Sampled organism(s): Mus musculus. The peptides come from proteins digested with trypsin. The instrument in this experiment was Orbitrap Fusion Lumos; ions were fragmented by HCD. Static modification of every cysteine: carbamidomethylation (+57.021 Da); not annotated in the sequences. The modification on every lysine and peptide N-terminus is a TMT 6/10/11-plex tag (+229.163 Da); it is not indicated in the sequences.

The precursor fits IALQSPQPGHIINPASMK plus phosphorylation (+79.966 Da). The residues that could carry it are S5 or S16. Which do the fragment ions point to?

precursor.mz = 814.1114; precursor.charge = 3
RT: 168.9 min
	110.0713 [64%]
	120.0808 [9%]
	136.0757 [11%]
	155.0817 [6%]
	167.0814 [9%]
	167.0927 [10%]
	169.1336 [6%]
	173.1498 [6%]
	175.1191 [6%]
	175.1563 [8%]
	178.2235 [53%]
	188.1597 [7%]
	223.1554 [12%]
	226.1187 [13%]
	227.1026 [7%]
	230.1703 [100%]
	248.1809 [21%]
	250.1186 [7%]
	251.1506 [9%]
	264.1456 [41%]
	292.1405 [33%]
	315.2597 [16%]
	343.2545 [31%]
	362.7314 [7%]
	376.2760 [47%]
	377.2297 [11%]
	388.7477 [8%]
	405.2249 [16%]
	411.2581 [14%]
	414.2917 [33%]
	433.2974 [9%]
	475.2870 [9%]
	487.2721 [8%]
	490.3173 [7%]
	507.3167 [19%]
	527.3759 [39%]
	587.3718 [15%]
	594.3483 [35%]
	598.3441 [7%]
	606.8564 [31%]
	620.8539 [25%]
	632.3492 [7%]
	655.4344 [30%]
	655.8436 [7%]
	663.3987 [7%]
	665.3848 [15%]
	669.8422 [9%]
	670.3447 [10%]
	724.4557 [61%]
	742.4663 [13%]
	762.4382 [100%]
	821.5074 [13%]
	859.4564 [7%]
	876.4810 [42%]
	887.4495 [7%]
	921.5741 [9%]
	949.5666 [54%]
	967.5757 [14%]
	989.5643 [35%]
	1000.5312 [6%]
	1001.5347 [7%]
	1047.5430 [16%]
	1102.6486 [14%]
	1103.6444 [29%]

site: S5 | peptide: IALQS(ph)PQPGHIINPASMK. The evidence from y3 at 594.3483, y5 at 762.4382 and y6 at 876.4810 fits S5 and not S16.

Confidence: confident, 99%
Fragment annotation: y1 at 376.2760; y2 at 507.3167; y3 at 594.3483; y4 at 665.3848; y5 at 762.4382; y6 at 876.4810; y7 at 989.5643; y8 at 1102.6486; b1 at 343.2545; b2 at 414.2917; b3 at 527.3759; b4 at 655.4344; b7 at 1047.5430; b10 2+ at 669.8422; y6-NH3 at 859.4564; b5-H3PO4 at 724.4557; b6-H3PO4 at 821.5074; b7-H3PO4 at 949.5666; b9-H3PO4 at 1103.6444; b10-H3PO4 2+ at 620.8539; a1 at 315.2597; int PG at 155.0817; int HI-CO at 223.1554; int PQ at 226.1187; int HI at 251.1506; int PGH at 292.1405; int PGHI at 405.2249; int PGHIIN at 632.3492; imm(H) at 110.0713; intact tag at 230.1703; b10 2+ M+1 at 670.3447